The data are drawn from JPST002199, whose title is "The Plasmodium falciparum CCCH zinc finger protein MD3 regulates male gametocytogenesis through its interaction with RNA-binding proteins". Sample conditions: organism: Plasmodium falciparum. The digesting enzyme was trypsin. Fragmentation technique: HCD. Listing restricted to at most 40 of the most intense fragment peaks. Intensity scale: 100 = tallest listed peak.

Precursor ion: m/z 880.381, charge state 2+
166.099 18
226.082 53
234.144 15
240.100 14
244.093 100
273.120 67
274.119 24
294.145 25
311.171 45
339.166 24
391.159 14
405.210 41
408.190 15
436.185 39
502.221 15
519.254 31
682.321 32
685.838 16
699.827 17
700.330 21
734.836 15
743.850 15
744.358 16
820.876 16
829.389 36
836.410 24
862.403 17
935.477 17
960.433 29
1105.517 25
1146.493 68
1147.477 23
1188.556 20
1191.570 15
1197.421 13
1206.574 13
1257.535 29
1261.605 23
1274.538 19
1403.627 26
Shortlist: {"ENIEQGEMFYNGNSK": 0.99}
Modifications: none | Molecular formula: C74H110N20O28S | Theoretical neutral mass: 1758.7519 Da | Explained intensity: 45% | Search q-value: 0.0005 | Precursor neutral mass: 1758.747 Da | Order not shown by the fragments: E1-N2, I3-E4, G6-E7, G12-N13, S14-K15
Annotated peaks: b2-H2O (226.082), y2 (234.144), b2 (244.093), b3-H2O (339.166), y4 (405.210), y5-NH3 (502.221), y5 (519.254), y6 (682.321), y7 (829.389), y8 (960.433), y10 (1146.493), y11-NH3 (1257.535), y11 (1274.538)